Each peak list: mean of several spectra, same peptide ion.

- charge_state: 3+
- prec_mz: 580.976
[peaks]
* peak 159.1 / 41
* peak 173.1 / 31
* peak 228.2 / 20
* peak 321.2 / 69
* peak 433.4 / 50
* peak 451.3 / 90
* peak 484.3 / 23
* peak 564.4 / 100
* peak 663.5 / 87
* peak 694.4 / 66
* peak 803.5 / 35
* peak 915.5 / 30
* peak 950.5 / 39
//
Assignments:
564.4 → b_5
451.3 → b_4
663.5 → b_6
321.2 → y_3
433.4 → b_4-H2O
950.5 → y_9
ID: VLHTIVQEQGSLDSSK
Match probability: 0.90
Not ruled out: none
Modified residues: none | Bond coverage: 5 of 15

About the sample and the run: organism=Zea mays. Peptides were fragmented with HCD. MS2 resolution: low (0.5 m/z tolerance).